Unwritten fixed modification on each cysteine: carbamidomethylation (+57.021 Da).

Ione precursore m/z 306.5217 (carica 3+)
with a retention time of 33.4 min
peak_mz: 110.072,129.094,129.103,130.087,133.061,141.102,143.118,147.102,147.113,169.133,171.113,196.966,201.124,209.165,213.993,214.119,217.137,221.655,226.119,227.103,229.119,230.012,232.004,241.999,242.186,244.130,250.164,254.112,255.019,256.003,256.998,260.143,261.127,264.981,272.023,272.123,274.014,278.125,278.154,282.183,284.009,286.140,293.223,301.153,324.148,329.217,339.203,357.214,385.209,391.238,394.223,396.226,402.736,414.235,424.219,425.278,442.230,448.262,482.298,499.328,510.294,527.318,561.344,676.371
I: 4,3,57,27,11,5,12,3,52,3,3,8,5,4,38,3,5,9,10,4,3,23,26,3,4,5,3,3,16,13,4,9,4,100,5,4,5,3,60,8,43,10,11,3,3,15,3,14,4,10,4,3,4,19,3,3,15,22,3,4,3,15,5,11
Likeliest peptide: LKDLGIMK
Chance of being right: 99%
Formula: C41H76N10O11S | Calculated mass: 916.5416 Da | Explained intensity: 44% | Neutral mass: 916.543 Da | Order not shown by the fragments: none
Marked peaks: 147.113 [y1], 278.154 [y2], 391.238 [y3], 448.262 [y4], 561.344 [y5], 676.371 [y6], 402.736 [y7(2+)], 242.186 [b2], 357.214 [b3], 527.318 [b5], 129.103 [y1-18], 130.087 [y1-17], 260.143 [y2-18], 261.127 [y2-17], 394.223 [y7-17(2+)], 339.203 [b3-18], 510.294 [b5-17], 329.217 [a3], 499.328 [a5], 286.140 [internal DLG], 414.235 [internal KDLG]

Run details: Source organism: Homo sapiens. Digestion of the proteins employed trypsin. Tandem mass spectra were obtained by HCD.